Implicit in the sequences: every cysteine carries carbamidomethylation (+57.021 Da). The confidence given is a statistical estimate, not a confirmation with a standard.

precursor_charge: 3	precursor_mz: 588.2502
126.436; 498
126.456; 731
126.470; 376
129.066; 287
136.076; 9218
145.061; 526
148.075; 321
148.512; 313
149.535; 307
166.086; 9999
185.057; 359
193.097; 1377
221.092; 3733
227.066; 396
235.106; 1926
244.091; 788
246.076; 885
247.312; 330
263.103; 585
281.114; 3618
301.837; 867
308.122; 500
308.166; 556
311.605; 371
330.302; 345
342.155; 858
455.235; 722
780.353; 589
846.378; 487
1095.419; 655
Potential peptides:
1. YGSGGSDEFGHLFQDF (0.90)
Explained intensity: 75%
Bond coverage: 4 of 15
From protein: cAMP-dependent protein kinase (SMACR_07080, A0A8S8ZHK5)
Position in protein: 519-534
Taxon: Sordaria macrospora
Measured neutral mass: 1761.729 Da
Stretches of unproven order: Y1-G2, G4-Q14
Labelled peaks:
136.076,Imm-Y
145.061,int GS
148.075,y1-18
166.086,y1
193.097,a2
221.092,b2
244.091,int QD
263.103,y2-18
281.114,y2
308.122,b3
342.155,int FGH
846.378,y7-17

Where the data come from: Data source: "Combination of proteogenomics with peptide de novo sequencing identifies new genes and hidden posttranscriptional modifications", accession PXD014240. The sample was prepared from Sordaria macrospora. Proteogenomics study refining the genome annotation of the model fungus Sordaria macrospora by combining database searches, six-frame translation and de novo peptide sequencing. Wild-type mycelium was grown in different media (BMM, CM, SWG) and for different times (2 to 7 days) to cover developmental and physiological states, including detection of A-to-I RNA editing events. Sample conditions: strain: R19027 (wild type); genotype: wild type; genome: PRJNA391581; material: mycelium; time: 7 days; medium: BMM liquid medium; method: trypsin digestion, pH 8. The proteins underwent trypsin digestion.